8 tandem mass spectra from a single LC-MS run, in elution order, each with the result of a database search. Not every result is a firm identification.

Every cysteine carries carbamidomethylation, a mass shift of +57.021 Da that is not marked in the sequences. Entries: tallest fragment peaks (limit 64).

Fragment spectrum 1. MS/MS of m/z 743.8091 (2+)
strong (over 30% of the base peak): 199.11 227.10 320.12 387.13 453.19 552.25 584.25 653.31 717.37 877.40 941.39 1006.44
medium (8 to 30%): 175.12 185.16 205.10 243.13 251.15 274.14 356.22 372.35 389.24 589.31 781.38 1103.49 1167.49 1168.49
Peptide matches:
1) FGDPECQTVMM[Oxidation]R | 70%
2) FGDPECQTVM[Oxidation]MR | 30%
The site of the modification is ambiguous.
Peak identities, taking the likeliest candidate: 175.12 y1 | 199.11 int PE-CO | 205.10 b2 | 227.10 int PE | 320.12 b3 | 387.13 int PEC | 453.19 y3 | 552.25 y4 | 584.25 y9++ | 653.31 y5 | 717.37 y6-CH4SO | 877.40 y7-CH4SO | 941.39 y7 | 1006.44 y8-CH4SO | 1103.49 y9-CH4SO | 1167.49 y9 | 1168.49 y9 isotope

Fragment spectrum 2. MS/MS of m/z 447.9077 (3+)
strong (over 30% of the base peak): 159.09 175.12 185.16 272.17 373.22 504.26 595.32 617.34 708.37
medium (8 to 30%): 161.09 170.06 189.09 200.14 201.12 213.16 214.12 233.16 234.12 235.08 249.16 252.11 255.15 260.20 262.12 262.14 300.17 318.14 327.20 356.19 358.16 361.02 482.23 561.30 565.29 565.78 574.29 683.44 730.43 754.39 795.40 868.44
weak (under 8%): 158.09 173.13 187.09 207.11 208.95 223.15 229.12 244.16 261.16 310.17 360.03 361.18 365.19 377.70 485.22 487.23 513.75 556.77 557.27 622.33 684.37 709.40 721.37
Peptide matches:
1) LVNFNHLMPTR | 99%
Peak identities: 158.09 y1-NH3 | 175.12 y1 | 185.16 a2 | 213.16 b2 | 214.12 int VN | 234.12 int NF-CO | 252.11 int NH | 262.12 int NF | 300.17 y5-H2O++ | 310.17 b3-NH3 | 327.20 b3 | 356.19 y3-NH3 | 361.18 int VNF | 365.19 int NHL | 373.22 y3 | 377.70 y6++ | 487.23 y4-NH3 | 504.26 y4 | 556.77 y9-NH3++ | 557.27 y9-NH3++ isotope | 565.29 y9++ | 617.34 y5 | 754.39 y6 | 868.44 y7

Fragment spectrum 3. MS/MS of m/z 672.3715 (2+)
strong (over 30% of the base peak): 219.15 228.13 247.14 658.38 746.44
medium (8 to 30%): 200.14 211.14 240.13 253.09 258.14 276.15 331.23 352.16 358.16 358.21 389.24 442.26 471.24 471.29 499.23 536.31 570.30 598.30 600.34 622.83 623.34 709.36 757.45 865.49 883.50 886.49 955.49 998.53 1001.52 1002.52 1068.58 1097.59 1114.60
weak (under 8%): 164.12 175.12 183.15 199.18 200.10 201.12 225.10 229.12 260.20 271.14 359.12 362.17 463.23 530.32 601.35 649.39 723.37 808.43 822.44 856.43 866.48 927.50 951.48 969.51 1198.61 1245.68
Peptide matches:
1) VFVDHPLFLEK | 99%
Peak identities: 183.15 int PL-CO | 211.14 int PL | 219.15 a2 | 225.10 int DH-CO | 247.14 b2 | 253.09 int DH | 258.14 y2-H2O | 276.15 y2 | 352.16 int VDH | 358.21 int PLF | 362.17 int FVD | 389.24 y3 | 442.26 y7++ | 463.23 int DHPL | 471.29 int PLFL | 499.23 int FVDH | 536.31 y4 | 570.30 a5 | 598.30 b5 | 622.83 y10++ | 623.34 y10++ isotope | 649.39 y5 | 746.44 y6 | 808.43 b7 | 865.49 y7-H2O | 866.48 y7-NH3 | 883.50 y7 | 927.50 a8 | 955.49 b8 | 998.53 y8 | 1068.58 b9 | 1097.59 y9

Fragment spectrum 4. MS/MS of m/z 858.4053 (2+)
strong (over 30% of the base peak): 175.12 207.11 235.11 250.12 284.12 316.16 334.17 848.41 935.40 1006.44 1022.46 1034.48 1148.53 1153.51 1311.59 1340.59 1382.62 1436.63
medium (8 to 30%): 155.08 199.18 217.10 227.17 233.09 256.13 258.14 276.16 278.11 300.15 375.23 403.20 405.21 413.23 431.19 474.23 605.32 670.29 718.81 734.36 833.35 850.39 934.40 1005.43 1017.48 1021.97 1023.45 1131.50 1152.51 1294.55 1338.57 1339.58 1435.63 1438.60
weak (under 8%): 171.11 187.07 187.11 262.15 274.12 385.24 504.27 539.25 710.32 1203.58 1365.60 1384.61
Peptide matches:
1) FSVAYNWNETEVTR | 99%
Peak identities: 171.11 int VA | 175.12 y1 | 187.11 int SV | 207.11 a2 | 217.10 b2-H2O | 235.11 b2 | 250.12 int YN-CO | 258.14 int SVA | 276.16 y2 | 278.11 int YN | 316.16 b3-H2O | 334.17 b3 | 375.23 y3 | 405.21 b4 | 504.27 y4 | 605.32 y5 | 734.36 y6 | 848.41 y7 | 1034.48 y8 | 1131.50 y9-NH3 | 1148.53 y9 | 1294.55 y10-NH3 | 1311.59 y10 | 1365.60 y11-NH3 | 1382.62 y11

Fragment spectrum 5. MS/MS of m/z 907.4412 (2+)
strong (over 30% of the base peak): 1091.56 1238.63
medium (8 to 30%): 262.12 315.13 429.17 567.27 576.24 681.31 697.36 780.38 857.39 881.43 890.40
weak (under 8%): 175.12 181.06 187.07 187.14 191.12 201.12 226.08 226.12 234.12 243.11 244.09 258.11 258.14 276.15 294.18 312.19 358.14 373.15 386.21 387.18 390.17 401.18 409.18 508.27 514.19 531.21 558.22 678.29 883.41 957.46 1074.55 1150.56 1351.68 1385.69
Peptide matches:
1) ADQNFFPLTVNYQEK | 99%
Peak identities: 187.07 b2 | 201.12 int TV | 234.12 int NF-CO | 243.11 int QN | 244.09 int DQ | 258.11 int QE | 258.14 y2-H2O | 262.12 int NF | 276.15 y2 | 294.18 int PLT-H2O | 312.19 int PLT | 315.13 b3 | 358.14 int DQN | 387.18 y3-NH3 | 390.17 int QNF | 401.18 a4 | 409.18 int NFF | 429.17 b4 | 558.22 b5-H2O | 567.27 y4 | 576.24 b5 | 681.31 y5 | 780.38 y6 | 881.43 y7 | 1074.55 y9-NH3 | 1091.56 y9 | 1238.63 y10 | 1385.69 y11

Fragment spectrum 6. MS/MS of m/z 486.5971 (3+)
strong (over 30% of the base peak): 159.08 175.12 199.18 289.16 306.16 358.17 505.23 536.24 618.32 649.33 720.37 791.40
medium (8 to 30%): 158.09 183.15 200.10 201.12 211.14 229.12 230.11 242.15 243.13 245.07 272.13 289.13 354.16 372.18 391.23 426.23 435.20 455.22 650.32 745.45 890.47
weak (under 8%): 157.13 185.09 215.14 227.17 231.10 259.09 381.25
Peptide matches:
1) SAAQPLVAAITEMR | 99%
Peak identities: 158.09 y1-NH3 | 159.08 b2 | 175.12 y1 | 183.15 int PL-CO | 200.10 int AQ | 211.14 int PL | 215.14 int IT | 230.11 b3 | 231.10 int TE | 242.15 int VAA | 289.13 y2-NH3 | 306.16 y2 | 358.17 b4 | 381.25 int PLVA | 435.20 y3 | 455.22 b5 | 536.24 y4 | 649.33 y5 | 720.37 y6 | 791.40 y7 | 890.47 y8

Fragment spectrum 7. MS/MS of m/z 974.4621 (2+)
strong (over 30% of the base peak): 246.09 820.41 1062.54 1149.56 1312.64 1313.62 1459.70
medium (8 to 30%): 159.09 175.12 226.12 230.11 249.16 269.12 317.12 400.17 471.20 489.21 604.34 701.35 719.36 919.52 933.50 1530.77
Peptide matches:
1) MNATAFYSEITDLQTSR | 99%
Peak identities: 175.12 y1 | 230.11 int QT | 246.09 b2 | 317.12 b3 | 400.17 b4-H2O | 471.20 b5-H2O | 489.21 b5 | 604.34 y5 | 701.35 y6-H2O | 719.36 y6 | 820.41 y7 | 933.50 y8 | 1062.54 y9 | 1149.56 y10 | 1312.64 y11 | 1459.70 y12

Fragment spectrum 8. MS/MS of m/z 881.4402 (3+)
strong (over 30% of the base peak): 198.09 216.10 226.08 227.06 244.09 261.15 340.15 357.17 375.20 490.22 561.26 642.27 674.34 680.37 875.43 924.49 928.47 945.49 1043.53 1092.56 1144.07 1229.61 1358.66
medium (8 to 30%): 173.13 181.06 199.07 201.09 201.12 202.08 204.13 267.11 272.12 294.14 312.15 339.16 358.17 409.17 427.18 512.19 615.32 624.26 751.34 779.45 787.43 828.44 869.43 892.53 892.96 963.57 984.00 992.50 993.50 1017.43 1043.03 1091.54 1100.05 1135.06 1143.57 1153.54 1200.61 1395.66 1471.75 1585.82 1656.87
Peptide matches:
1) QDLSNTQAEALIEHFGTILADNGGK | 99%
Peak identities: 173.13 int LS-CO | 201.09 int AE | 201.12 int LS | 202.08 int SN | 204.13 y2 | 216.10 a2 | 226.08 b2-H2O | 227.06 b2-NH3 | 244.09 b2 | 261.15 y3 | 267.11 int EH | 272.12 int AEA | 339.16 b3-H2O | 340.15 b3-NH3 | 357.17 b3 | 358.17 y4-NH3 | 375.20 y4 | 427.18 b4-NH3 | 490.22 y5 | 561.26 y6 | 615.32 y12++ | 642.27 b6-NH3 | 674.34 y7 | 787.43 y8 | 828.44 y16++ | 875.43 precursor-H2O+++ | 892.96 y17++ | 928.47 y18++ | 945.49 y10 | 984.00 y19-NH3++ | 992.50 y19++ | 1043.03 y20++ | 1043.53 y20++ isotope | 1091.54 y21-NH3++ | 1092.56 y11 | 1100.05 y21++ | 1135.06 y22-NH3++ | 1143.57 y22++ | 1144.07 y22++ isotope | 1153.54 b11-H2O | 1229.61 y12 | 1358.66 y13 | 1395.66 b13-H2O | 1471.75 y14

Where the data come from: Protease for the digest: trypsin. The measurements were made on Q Exactive.